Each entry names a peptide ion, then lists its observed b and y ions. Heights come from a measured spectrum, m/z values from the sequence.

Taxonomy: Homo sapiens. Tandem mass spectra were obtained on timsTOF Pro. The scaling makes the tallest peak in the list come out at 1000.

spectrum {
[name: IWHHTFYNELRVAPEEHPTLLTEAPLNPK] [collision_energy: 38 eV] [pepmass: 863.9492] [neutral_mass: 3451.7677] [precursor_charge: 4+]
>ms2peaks
568.345 / 533 = y5
614.780 / 678 = b9²⁺
639.382 / 375 = y6
671.322 / 546 = b10²⁺
749.373 / 355 = b11²⁺
822.405 / 513 = b6
869.473 / 500 = y8
893.473 / 770 = y16²⁺
928.991 / 460 = y17²⁺
947.473 / 1000 = b15²⁺
978.525 / 585 = y18²⁺
982.557 / 362 = y9
985.468 / 382 = b7
1095.641 / 355 = y10
1099.511 / 428 = b8
1292.658 / 467 = b21²⁺
1293.741 / 329 = y12
}

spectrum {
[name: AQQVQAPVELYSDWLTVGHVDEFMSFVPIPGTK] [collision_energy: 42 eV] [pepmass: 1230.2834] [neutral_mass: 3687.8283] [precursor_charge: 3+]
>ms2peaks
328.162 / 572 = b3
402.235 / 409 = y4
427.230 / 723 = b4
626.326 / 710 = b6
1231.607 / 1000 = y22²⁺
1434.202 / 283 = y25²⁺
1631.810 / 377 = y29²⁺
}

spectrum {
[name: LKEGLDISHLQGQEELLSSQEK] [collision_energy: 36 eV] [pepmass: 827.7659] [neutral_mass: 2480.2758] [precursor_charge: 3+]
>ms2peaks
242.186 / 319 = b2
371.229 / 244 = b3
428.250 / 325 = b4
491.246 / 376 = y4
531.769 / 285 = y9²⁺
541.334 / 329 = b5
553.814 / 373 = b10²⁺
578.278 / 529 = y5
595.799 / 275 = y10²⁺
617.843 / 620 = b11²⁺
624.309 / 275 = y11²⁺
646.354 / 251 = b12²⁺
656.361 / 586 = b6
688.339 / 315 = y12²⁺
691.362 / 356 = y6
710.383 / 309 = b13²⁺
744.881 / 498 = y13²⁺
769.445 / 183 = b7
774.904 / 532 = b14²⁺
804.446 / 529 = y7
813.410 / 227 = y14²⁺
839.426 / 247 = b15²⁺
856.477 / 295 = b8
856.926 / 197 = y15²⁺
895.968 / 254 = b16²⁺
913.468 / 224 = y16²⁺
933.489 / 214 = y8
952.510 / 380 = b17²⁺
970.982 / 220 = y17²⁺
993.536 / 586 = b9
996.026 / 105 = b18²⁺
1027.524 / 400 = y18²⁺
1056.034 / 658 = y19²⁺
1062.531 / 197 = y9
1103.571 / 34 = b20²⁺
1106.620 / 241 = b10
1120.556 / 1000 = y20²⁺
1184.603 / 183 = y21²⁺
1190.590 / 268 = y10
1234.679 / 220 = b11
1247.611 / 349 = y11
1291.700 / 146 = b12
1375.670 / 369 = y12
}

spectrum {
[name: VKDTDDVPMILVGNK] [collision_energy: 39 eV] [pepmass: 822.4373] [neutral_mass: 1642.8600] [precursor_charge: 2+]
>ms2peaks
228.171 / 549 = b2
261.156 / 642 = y2
318.177 / 774 = y3
343.198 / 462 = b3
417.246 / 578 = y4
444.245 / 711 = b4
530.330 / 370 = y5
559.272 / 1000 = b5
643.414 / 445 = y6
674.299 / 445 = b6
773.368 / 873 = b7
774.454 / 619 = y7
870.420 / 410 = b8
871.507 / 572 = y8
970.575 / 301 = y9
1001.461 / 462 = b9
1085.602 / 532 = y10
1114.545 / 127 = b10
1200.629 / 254 = y11
1227.629 / 185 = b11
1326.697 / 52 = b12
1416.704 / 405 = y13
}

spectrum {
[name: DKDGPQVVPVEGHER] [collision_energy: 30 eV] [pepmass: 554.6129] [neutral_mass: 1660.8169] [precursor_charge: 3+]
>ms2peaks
412.206 / 524 = y7²⁺
416.178 / 571 = b4
498.242 / 542 = y4
513.230 / 542 = b5
575.304 / 303 = y10²⁺
627.284 / 577 = y5
641.289 / 452 = b6
726.353 / 428 = y6
740.357 / 470 = b7
823.406 / 1000 = y7
839.426 / 399 = b8
922.474 / 327 = y8
1021.543 / 428 = y9
}

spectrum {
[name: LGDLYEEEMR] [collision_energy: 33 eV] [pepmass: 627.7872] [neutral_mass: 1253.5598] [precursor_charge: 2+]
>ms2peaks
286.140 / 65 = b3
306.159 / 55 = y2
399.224 / 92 = b4
435.202 / 260 = y3
562.287 / 46 = b5
564.245 / 381 = y4
691.330 / 49 = b6
693.287 / 994 = y5
820.372 / 5 = b7
856.351 / 1000 = y6
949.415 / 25 = b8
969.435 / 366 = y7
1080.455 / 15 = b9
1084.462 / 196 = y8
1141.483 / 535 = y9
}

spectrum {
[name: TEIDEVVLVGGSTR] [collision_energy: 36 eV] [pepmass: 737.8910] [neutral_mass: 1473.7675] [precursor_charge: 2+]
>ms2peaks
231.098 / 265 = b2
344.182 / 473 = b3
459.209 / 225 = b4
477.242 / 1000 = y5
576.310 / 201 = y6
588.251 / 826 = b5
687.320 / 379 = b6
689.394 / 614 = y7
786.388 / 322 = b7
788.462 / 654 = y8
887.531 / 144 = y9
899.472 / 225 = b8
1016.573 / 144 = y10
1131.600 / 171 = y11
1244.684 / 195 = y12
}

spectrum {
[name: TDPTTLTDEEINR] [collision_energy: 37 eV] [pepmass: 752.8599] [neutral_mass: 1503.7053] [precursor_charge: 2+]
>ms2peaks
217.082 / 169 = b2
289.162 / 173 = y2
314.135 / 319 = b3
402.246 / 202 = y3
415.182 / 312 = b4
516.230 / 248 = b5
531.289 / 148 = y4
629.314 / 312 = b6
660.331 / 523 = y5
730.362 / 112 = b7
775.358 / 723 = y6
876.406 / 1000 = y7
974.431 / 133 = b9
989.490 / 811 = y8
1090.537 / 704 = y9
1103.474 / 112 = b10
1191.585 / 312 = y10
1216.558 / 104 = b11
1288.638 / 137 = y11
}